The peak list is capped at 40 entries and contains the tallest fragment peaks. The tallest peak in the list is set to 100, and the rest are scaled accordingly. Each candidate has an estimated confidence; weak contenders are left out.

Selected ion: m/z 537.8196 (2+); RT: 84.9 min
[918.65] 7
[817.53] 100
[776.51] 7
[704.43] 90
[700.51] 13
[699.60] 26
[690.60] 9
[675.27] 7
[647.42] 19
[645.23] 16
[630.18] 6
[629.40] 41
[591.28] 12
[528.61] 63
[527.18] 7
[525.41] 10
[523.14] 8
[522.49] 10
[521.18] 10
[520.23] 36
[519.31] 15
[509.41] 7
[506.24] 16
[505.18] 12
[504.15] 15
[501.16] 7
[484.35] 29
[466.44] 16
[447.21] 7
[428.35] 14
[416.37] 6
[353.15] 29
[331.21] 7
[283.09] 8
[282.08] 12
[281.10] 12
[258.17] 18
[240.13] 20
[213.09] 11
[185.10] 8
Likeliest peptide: (+57.02)-VTLGYPLVR (90%)
Formula: C50H83N13O13; Calculated monoisotopic mass: 1073.6233 Da; Mass error: +1.2 ppm; Matched intensity: 52%; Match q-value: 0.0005; Protein match: Orotate phosphoribosyltransferase (pyrE, P65916); Position in protein: 39-47; Precursor neutral mass: 1073.625 Da; Order taken from the database: P6-R9
Fragment assignments:
[918.65] 7 "y8"
[817.53] 100 "y7"
[776.51] 7 "n/a"
[704.43] 90 "y6"
[700.51] 13 "n/a"
[699.60] 26 "n/a"
[690.60] 9 "n/a"
[675.27] 7 "n/a"
[647.42] 19 "y5"
[645.23] 16 "n/a"
[630.18] 6 "n/a"
[629.40] 41 "n/a"
[591.28] 12 "b5"
[528.61] 63 "precursor-18(2+)"
[527.18] 7 "n/a"
[525.41] 10 "n/a"
[523.14] 8 "n/a"
[522.49] 10 "n/a"
[521.18] 10 "n/a"
[520.23] 36 "n/a"
[519.31] 15 "n/a"
[509.41] 7 "n/a"
[506.24] 16 "n/a"
[505.18] 12 "n/a"
[504.15] 15 "n/a"
[501.16] 7 "n/a"
[484.35] 29 "y4"
[466.44] 16 "n/a"
[447.21] 7 "n/a"
[428.35] 14 "b4"
[416.37] 6 "n/a"
[353.15] 29 "b3-18"
[331.21] 7 "n/a"
[283.09] 8 "n/a"
[282.08] 12 "n/a"
[281.10] 12 "n/a"
[258.17] 18 "b2"
[240.13] 20 "b2-18"
[213.09] 11 "n/a"
[185.10] 8 "n/a"

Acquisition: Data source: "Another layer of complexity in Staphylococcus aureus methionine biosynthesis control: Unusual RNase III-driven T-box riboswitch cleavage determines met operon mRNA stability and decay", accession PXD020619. Species of origin: Staphylococcus aureus subsp. aureus str. Newman. Experimental condition: strain: Newman; material: cells; medium: chemically defined medium without methionine; treatment: methionine addition after methionine deprivation; dose: 10 mM methionine; time: 60 min after methionine addition; method: Orbitrap Elite, label-free. Proteins were subjected to digestion with trypsin. The data were collected using CID fragmentation. Fragment m/z values are accurate only to about 0.5.